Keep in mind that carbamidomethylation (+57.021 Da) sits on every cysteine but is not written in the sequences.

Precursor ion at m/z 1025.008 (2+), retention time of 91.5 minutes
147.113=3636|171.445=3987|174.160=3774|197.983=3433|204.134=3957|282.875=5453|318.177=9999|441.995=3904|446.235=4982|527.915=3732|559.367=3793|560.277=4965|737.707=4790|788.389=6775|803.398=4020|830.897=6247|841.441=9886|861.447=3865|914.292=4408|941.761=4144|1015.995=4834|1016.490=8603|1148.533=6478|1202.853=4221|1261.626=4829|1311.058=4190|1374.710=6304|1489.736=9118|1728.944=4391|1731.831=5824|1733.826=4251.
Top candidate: ELLVRDDCFILDNGANGK, probability 0.99
Mods: only the fixed ones
Theoretical neutral mass: 2047.9997 Da
Explained intensity: 59%
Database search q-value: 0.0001
Organism: Sparus aurata
Residues the ladder does not order: E1-D7, C8-F9
Fragment ions:
147.113 → y1
204.134 → y2
318.177 → y3
446.235 → y5
560.277 → y6
788.389 → y8
830.897 → b14++
841.441 → b7
1015.995 → prec-H2O++
1016.490 → prec-NH3++
1148.533 → b9
1261.626 → b10
1374.710 → b11
1489.736 → b12
1731.831 → b15

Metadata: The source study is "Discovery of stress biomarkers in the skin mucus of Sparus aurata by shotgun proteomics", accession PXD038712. The biological source of the sample is Sparus aurata. Proteins were cut into peptides with trypsin. Analysis was carried out on Q Exactive.